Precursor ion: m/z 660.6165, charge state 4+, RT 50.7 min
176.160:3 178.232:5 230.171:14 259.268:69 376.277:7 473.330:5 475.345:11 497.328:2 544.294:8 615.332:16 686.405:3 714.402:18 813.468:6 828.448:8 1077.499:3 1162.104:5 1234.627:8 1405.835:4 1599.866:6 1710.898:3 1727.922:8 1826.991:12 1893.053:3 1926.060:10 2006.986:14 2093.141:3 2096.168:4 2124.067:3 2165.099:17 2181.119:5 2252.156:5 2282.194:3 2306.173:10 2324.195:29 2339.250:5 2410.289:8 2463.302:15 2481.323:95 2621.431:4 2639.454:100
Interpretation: [+229.1629]-AGGEAVVVQGDVTK[+229.1629]EEDVK[+229.1629] with a sodium ion in place of a proton (+21.982 Da) (unlocalised) 0.90
Organism: Bacillus subtilis | Observed mass: 2638.437 Da
Fragment assignments:
230.171: tag ion
376.277: y1
475.345: y2
544.294: b4
615.332: b5
686.405: a6
714.402: b6
813.468: b7
1234.627: b11
1405.835: y8
1599.866: y10
1710.898: y11-17
1727.922: y11
1826.991: y12
1926.060: y13
2096.168: y15
2165.099: b17
2339.250: y18
2639.454: parent

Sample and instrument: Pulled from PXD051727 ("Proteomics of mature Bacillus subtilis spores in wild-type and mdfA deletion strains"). The analysed material came from Bacillus subtilis PY79. Enzymatic digestion was performed using trypsin. Analysis was carried out on Orbitrap Fusion.